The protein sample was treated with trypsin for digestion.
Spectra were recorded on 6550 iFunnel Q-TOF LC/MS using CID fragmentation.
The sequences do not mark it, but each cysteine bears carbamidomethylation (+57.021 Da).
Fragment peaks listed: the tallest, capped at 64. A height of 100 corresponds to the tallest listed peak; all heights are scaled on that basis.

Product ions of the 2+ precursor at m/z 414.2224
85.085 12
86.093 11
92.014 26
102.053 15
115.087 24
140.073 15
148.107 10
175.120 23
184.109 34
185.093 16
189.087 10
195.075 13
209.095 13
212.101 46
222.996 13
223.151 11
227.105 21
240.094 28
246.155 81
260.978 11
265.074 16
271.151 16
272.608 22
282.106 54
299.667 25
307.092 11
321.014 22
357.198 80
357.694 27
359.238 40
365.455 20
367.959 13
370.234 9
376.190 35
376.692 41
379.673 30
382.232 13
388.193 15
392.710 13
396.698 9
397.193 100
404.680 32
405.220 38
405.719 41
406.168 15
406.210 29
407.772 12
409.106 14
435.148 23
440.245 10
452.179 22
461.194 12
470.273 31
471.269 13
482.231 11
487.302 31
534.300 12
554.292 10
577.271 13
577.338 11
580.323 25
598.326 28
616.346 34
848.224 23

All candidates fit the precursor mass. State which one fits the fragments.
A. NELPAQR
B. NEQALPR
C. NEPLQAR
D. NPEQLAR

Choose D, NPEQLAR.

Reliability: firm, 99%
Labelled peaks:
175.120 → y1 +R
246.155 → y2 +A
359.238 → y3 +L
487.302 → y4 +Q
616.346 → y5 +E
357.198 → y6²⁺ +P
212.101 → b2 +NP
470.273 → y4-NH3
598.326 → y5-H2O
299.667 → y5-H2O²⁺
195.075 → b2-NH3
452.179 → b4-NH3
184.109 → a2
405.220 → parent-H2O²⁺
86.093 → imm. L/I